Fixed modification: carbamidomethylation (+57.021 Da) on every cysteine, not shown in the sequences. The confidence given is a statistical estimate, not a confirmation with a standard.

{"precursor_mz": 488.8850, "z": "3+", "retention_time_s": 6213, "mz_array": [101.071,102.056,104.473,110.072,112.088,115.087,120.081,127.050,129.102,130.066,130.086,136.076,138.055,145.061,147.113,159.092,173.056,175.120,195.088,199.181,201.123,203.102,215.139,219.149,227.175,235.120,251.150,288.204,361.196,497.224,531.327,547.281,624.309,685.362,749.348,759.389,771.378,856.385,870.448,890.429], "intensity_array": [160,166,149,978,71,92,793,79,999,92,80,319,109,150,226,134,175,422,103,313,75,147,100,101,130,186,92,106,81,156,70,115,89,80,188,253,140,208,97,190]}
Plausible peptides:
* DGADLHGHDWWR	near certain
Modified residues: none
Precursor error: +0.1 ppm
Explained intensity: 30%
Bonds covered: 6 of 11
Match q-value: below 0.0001
Protein match: Glutathione synthetase (gshB, Q7WKF5)
Neutral mass: 1463.633 Da
Order not shown by the fragments: D1-G2, A3-L5, G7-D9
Annotated peaks:
175.120,y1+
361.196,y2+
547.281,y3+
856.385,y6+
497.224,y7++
173.056,b2+
145.061,a2+
110.072,H immonium
112.088,R-NH3 immonium
159.092,W immonium

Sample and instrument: This one is from Bordetella bronchiseptica. Experimental condition: material: cells; medium: Stainer-Scholte medium. Cleaved with trypsin. Mass spectrometer: Q Exactive.